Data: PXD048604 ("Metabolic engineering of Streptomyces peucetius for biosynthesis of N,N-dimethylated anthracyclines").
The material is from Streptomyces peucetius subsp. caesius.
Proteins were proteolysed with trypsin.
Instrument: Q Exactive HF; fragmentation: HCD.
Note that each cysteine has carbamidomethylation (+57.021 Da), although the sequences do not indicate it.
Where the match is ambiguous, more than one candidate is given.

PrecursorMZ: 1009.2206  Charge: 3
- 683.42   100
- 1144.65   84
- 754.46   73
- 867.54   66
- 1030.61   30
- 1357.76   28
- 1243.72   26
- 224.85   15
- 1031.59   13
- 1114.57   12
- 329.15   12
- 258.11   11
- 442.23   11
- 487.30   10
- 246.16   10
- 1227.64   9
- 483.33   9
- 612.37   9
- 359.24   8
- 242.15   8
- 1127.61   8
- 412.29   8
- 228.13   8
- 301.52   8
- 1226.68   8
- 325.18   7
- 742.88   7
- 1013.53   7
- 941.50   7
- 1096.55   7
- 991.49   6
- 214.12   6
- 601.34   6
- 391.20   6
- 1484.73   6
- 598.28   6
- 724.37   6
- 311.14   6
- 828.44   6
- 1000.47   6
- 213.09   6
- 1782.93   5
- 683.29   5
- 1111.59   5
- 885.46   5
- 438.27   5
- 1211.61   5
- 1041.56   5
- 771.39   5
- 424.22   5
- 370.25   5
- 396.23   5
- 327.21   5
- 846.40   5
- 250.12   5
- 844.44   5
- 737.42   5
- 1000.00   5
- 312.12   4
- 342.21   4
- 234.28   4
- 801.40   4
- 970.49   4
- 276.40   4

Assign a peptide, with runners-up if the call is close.
IGKLAETDNATIQEALNVNYLAPVQIAR (99%)

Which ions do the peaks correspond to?
int NV 214.12
int LN 228.13
int IQ 242.15
y2 246.16
int QE 258.11
int QEA-18 311.14
int PVQ 325.18
int LNV 327.21
int QEA 329.15
y6^2 342.21
y3 359.24
int GKLA 370.25
int NYL 391.20
b4 412.29
int IQEA 442.23
b5 483.33
y4 487.30
b6 612.37
y6 683.42
y7-17 737.42
b14^2 742.88
y7 754.46
b8 828.44
y8 867.54
b18^2 941.50
b10 1013.53
y9 1030.61
b11-18 1096.55
b11 1114.57
y10-17 1127.61
y10 1144.65
y11-17 1226.68
b12 1227.64
y11 1243.72
y12 1357.76
b17 1782.93

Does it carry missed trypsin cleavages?
1 skipped, after K3.